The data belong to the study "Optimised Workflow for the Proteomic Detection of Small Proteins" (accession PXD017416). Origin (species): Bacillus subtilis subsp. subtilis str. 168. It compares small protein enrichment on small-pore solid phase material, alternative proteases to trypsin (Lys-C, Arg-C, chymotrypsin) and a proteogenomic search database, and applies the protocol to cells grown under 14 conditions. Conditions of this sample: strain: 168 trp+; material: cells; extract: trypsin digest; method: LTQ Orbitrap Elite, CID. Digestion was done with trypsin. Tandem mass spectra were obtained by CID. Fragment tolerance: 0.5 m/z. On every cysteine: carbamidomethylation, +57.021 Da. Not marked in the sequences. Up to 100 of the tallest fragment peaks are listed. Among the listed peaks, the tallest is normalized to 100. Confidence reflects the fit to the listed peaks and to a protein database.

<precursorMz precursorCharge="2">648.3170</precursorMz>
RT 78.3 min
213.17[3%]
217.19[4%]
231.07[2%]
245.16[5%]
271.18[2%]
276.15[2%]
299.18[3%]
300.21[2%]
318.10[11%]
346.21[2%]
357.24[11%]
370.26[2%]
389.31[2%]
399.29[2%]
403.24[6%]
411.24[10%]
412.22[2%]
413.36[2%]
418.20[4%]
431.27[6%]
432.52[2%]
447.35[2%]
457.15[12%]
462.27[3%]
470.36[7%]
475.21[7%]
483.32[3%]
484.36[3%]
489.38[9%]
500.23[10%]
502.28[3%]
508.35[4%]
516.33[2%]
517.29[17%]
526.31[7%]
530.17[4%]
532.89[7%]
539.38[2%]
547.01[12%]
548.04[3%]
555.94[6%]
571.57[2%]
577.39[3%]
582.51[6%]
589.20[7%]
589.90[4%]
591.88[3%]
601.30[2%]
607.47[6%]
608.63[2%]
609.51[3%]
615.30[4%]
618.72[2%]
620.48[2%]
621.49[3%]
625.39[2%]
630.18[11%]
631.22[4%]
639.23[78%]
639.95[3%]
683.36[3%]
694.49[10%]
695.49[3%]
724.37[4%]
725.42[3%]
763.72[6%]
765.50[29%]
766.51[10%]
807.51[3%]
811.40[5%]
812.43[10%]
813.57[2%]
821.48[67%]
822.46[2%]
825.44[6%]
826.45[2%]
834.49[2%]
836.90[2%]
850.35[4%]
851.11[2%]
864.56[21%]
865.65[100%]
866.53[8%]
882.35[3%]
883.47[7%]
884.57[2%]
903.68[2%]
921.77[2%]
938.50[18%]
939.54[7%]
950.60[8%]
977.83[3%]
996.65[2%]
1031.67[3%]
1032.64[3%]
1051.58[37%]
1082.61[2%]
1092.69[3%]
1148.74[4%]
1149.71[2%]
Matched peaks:
a(2) 217.19
b(2) 245.16
a(3) 318.10
b(3) 346.21
y(7)++ 411.24
b(4)-H2O 457.15
y(4) 462.27
b(4) 475.21
y(9)-H2O++ 517.29
y(5) 609.51
p-H2O++ 639.23
y(6) 724.37
y(7) 821.48
y(7) isotope 822.46
y(8) 950.60
y(9) 1051.58
Likeliest peptide: LMTEPDFTSVR (confidence 98%)
Mods: none
Elemental formula: C56H90N14O19S
Mass error: -2.5 ppm
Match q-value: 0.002
Protein match: Uncharacterized N-acetyltransferase YfmK (yfmK, O34536)
Organism: Bacillus subtilis
Precursor neutral mass: 1294.619 Da